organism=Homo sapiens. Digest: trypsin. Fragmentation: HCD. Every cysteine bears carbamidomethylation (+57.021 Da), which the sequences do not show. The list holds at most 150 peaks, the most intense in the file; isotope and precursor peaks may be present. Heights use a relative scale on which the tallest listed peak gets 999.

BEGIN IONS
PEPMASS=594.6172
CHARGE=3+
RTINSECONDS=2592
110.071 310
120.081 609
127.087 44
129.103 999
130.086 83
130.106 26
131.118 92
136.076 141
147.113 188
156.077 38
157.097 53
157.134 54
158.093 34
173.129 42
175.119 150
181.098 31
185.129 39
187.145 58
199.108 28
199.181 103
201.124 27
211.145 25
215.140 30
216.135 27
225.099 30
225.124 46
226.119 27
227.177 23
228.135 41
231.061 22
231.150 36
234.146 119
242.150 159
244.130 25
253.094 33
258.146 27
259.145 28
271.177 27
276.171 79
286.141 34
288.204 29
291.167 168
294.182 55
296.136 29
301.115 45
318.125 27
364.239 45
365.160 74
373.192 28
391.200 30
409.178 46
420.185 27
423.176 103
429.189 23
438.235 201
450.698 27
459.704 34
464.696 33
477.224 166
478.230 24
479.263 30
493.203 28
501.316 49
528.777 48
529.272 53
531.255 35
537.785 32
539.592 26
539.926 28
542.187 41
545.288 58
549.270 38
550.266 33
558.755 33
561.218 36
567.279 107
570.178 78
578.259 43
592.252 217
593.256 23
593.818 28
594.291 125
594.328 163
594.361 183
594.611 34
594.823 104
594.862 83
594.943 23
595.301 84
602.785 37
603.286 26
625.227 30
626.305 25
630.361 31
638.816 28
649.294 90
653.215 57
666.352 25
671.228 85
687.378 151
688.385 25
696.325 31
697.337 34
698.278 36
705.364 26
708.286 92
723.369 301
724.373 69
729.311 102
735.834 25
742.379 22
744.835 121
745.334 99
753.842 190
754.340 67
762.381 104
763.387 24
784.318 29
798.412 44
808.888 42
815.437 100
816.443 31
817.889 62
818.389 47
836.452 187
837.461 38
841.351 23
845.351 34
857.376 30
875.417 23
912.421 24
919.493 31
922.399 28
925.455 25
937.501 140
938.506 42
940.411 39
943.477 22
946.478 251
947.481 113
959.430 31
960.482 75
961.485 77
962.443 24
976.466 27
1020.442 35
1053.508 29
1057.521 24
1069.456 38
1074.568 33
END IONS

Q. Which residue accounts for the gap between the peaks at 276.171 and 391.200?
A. Measured gap 115.029 versus residue mass 115.027: a match to aspartate (D).

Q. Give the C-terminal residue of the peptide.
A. The residue is lysine (K).

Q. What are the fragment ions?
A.
147.113,y1 +K
234.146,y2 +S
291.167,y3 +G
438.235,y4 +F
567.279,y5 +E
666.352,y6 +V
723.369,y7 +G
836.452,y8 +I
937.501,y9 +T
1074.568,y10 +H
537.785,y10(2+)
638.816,y12(2+) +SN[Deamidated]
696.325,y13(2+) +D
753.842,y14(2+) +D
817.889,y15(2+) +K
276.171,b2 +FK
391.200,b3 +D
708.286,b6 +DSN[Deamidated]
845.351,b7 +H
423.176,b7(2+)
558.755,b10(2+) +TIG
129.103,y1-H2O
130.086,y1-NH3
216.135,y2-H2O
549.270,y5-H2O
705.364,y7-H2O
919.493,y9-H2O
528.777,y10-H2O(2+)
529.272,y10-NH3(2+)
744.835,y14-H2O(2+)
808.888,y15-H2O(2+)
259.145,b2-NH3
373.192,b3-H2O
464.696,b8-H2O(2+)
157.097,internal GV
187.145,internal TI-CO
215.140,internal TI
225.099,internal N[Deamidated]H-CO
231.061,internal DD
244.130,internal KD
253.094,internal N[Deamidated]H
286.141,internal GVE
110.071,immonium H
120.081,immonium F
130.106,y1-H2O isotope
724.373,y7 isotope
745.334,y14-H2O(2+) isotope
754.340,y14(2+) isotope
818.389,y15(2+) isotope
837.461,y8 isotope
938.506,y9 isotope

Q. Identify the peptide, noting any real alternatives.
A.
#1 FKDDSN[Deamidated]HTIGVEFGSK, high, 99%

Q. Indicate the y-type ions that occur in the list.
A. y1, y2, y3, y4, y5, y6, y7, y8, y9, y10, y12, y13, y14 and y15.

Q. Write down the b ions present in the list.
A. b2, b3, b6, b7 and b10.